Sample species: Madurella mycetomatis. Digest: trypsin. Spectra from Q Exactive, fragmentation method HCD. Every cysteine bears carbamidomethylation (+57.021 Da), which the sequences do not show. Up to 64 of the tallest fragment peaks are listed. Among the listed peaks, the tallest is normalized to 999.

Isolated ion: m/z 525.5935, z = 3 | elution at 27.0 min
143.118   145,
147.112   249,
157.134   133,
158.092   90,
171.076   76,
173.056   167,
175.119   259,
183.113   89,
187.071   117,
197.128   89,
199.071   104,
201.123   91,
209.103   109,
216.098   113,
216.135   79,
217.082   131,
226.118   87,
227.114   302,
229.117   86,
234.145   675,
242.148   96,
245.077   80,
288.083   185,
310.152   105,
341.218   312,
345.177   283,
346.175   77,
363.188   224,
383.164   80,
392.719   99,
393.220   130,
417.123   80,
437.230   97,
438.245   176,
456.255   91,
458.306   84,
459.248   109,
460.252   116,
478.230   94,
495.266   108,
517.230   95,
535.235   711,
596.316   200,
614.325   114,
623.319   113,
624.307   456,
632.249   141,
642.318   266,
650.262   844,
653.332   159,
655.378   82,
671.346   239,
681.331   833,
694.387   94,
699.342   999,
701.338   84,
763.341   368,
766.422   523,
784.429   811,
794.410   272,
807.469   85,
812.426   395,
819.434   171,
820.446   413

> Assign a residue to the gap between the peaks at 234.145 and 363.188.
Gap 129.043: glutamate (E), residue mass 129.043.

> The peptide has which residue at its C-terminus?
Residue: lysine (K).

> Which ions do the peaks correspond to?
ion	m/z
y1 +K	147.112
y2 +S	234.145
y3 +E	363.188
y5 +GD	535.235
y6 +D	650.262
y7 +L	763.341
b2 +EG	187.071
b4 +IR	456.255
b6 +GE	642.318
b7 +G	699.342
b8 +I	812.426
y2-18	216.135
y3-18	345.177
y5-18	517.230
y6-18	632.249
b4-18	438.245
b5-18	495.266
b6-18	624.307
b7-18	681.331
b8-18	794.410
a6	614.325
a7	671.346
a8	784.429
int. DG	173.056
int. ES-18	199.071
int. LD-28	201.123
int. ES	217.082
int. LD	229.117
int. DE	245.077
int. DGD	288.083
int. DGDE	417.123

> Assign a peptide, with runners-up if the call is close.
{"EGIRGEGILDGDESK": 0.99}

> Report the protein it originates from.
Catalase-peroxidase (katG, A0A175WC99), residues 200 to 214.

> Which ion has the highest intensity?
The peak at m/z 699.342 is assigned to b7, which represents the first 7 residues (EGIRGEG), charge 1+.

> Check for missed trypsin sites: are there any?
Total missed: 1 (after R4).